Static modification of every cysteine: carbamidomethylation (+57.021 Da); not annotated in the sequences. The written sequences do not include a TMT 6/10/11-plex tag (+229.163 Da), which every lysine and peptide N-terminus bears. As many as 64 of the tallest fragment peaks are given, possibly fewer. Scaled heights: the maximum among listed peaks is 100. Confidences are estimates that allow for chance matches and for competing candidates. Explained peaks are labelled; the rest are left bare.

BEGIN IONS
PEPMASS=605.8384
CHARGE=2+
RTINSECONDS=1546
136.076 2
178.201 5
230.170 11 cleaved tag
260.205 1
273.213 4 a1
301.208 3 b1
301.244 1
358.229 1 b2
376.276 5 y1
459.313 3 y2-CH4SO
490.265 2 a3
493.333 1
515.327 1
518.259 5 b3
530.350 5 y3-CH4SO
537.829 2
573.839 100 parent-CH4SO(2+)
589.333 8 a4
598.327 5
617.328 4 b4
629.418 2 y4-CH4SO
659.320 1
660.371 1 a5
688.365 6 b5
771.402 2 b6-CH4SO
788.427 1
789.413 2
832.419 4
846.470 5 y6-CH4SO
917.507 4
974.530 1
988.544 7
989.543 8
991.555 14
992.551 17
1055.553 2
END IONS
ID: AGCVAM(ox)K
How sure: good
Mods: oxidation on M6 | Formula: C45[13C]8H93N11[15N]2O14S2 | Calculated mass: 1209.6615 Da | Mass error: +0.6 ppm | Bonds covered: 6 of 6 | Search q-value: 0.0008 | Source protein: Macrophage mannose receptor 1 (Mrc1, Q61830) | Neutral mass: 1209.662 Da | Residues whose order the peaks leave open: none

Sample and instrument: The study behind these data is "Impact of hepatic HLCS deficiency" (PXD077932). The sample was prepared from Mus musculus. Sample conditions: run type: fraction series; material: liver; genotype: Hlcs floxed; time: 24 h fasted; tmt mix: eGFP-injected control and iCre-injected Hlcs liver knockout; fraction: 4. The digesting enzyme was trypsin. The mass spectrometer used was Orbitrap Fusion Lumos, with HCD as the fragmentation method.